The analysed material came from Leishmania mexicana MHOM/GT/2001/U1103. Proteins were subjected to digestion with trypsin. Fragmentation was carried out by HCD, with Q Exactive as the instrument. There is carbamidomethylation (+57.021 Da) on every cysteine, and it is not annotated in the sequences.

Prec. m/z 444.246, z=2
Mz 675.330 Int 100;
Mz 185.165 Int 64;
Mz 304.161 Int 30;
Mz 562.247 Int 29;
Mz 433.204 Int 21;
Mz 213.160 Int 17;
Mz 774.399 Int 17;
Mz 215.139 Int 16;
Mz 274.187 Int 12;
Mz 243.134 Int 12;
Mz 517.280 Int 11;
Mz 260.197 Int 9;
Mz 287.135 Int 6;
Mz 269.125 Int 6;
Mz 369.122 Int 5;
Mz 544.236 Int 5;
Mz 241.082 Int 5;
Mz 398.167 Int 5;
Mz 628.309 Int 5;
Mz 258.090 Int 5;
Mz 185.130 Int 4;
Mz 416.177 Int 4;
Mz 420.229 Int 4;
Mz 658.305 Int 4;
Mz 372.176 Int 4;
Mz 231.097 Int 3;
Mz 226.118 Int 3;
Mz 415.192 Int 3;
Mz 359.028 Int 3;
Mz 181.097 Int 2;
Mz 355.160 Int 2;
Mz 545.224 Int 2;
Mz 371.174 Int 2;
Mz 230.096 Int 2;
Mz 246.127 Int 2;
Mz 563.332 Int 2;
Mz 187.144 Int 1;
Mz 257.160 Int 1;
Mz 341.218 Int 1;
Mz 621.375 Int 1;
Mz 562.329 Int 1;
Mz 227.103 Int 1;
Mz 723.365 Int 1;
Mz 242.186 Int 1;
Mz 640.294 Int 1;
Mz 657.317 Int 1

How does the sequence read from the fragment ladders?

Given a precursor m/z of 444.246 and a charge of 2+, the neutral mass equals 886.477 Da.

Take water plus a proton (19.018) as the start and read the y series from the C-terminus:
y2 304.161: +285.143 = perhaps E + R, or V + W (order unknown)
y3 433.204: +129.043 = E
y4 562.247: +129.043 = E
y5 675.330: +113.083 = L/I
y6 774.399: +99.069 = V
Remainder from the last y ion to MH+: 113.09 = L/I

Putting the steps together: LVLEE[285.143]. This is not a full sequence. Each L may be isoleucine.

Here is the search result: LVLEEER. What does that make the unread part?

ER weighs 285.144, for the gap of 285.143.
Its calculated mass is 886.476 Da, and the precursor gives 886.477.

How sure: very strong, 99%
Fragment assignments: a2 at 185.17; b2 at 213.16; int. LE-CO at 215.14; int. LE at 243.13; y2-NH3 at 287.14; y2 at 304.16; int. LEE at 372.18; y3-H2O at 415.19; y3-NH3 at 416.18; y3 at 433.20; y4-H2O at 544.24; y4-NH3 at 545.22; y4 at 562.25; y5-H2O at 657.32; y5-NH3 at 658.31; y5 at 675.33; y6 at 774.40